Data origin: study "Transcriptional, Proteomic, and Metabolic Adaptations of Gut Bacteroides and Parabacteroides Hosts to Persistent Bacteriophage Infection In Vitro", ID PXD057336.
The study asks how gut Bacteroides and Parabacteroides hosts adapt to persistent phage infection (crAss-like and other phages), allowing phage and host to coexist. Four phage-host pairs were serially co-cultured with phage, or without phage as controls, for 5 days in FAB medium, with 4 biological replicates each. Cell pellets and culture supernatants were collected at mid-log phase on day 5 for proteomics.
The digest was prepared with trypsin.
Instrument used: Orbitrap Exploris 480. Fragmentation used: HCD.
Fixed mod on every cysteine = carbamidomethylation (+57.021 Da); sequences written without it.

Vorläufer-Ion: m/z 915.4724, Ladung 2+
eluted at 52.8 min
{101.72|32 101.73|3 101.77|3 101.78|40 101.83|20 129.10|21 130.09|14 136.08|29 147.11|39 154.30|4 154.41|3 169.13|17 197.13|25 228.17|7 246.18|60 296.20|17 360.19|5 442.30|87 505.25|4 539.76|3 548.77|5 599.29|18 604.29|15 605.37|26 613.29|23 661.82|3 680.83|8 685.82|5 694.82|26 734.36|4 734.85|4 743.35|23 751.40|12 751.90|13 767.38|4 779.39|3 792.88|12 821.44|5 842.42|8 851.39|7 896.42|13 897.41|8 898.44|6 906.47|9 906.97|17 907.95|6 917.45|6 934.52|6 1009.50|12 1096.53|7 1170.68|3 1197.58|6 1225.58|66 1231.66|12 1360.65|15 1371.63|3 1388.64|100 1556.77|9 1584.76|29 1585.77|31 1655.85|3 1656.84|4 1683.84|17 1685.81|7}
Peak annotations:
y1 +K 147.11
y2 +V 246.18
y4 +PV 442.30
y5 +Y 605.37
y7 +SE 821.44
y8 +L 934.52
y11 +PAE 1231.66
y13 2+ +NR 751.40
b6 599.29
b8 +PA 767.38
b9 +E 896.42
b10 +L 1009.50
b10 2+ 505.25
b11 +S 1096.53
b11 2+ 548.77
b12 +E 1225.58
b12 2+ 613.29
b13 +Y 1388.64
b13 2+ 694.82
b14 2+ +P 743.35
b15 +V 1584.76
b15 2+ 792.88
b16 +V 1683.84
b16 2+ 842.42
y1-H2O 129.10
y1-NH3 130.09
y2-H2O 228.17
b11-H2O 2+ 539.76
b12-H2O 2+ 604.29
b13-H2O 2+ 685.82
a12 1197.58
a13 1360.65
a15 1556.77
p-H2O 2+ 906.47
p-NH3 2+ 906.97
PV-CO internal 169.13
PV internal 197.13
PVV internal 296.20
YPV internal 360.19
Y immonium 136.08
y13 2+ M+1 751.90
b15 M+1 1585.77
Best hit: AGAENRPAELSEYPVVK 0.99
Modifications: none | Chemical formula: C80H128N22O27 | Error: -0.9 ppm | Explained intensity: 83% | Bonds covered: 11 of 16 | Residues the ladder does not order: A1-E4, N5-R6, P7-A8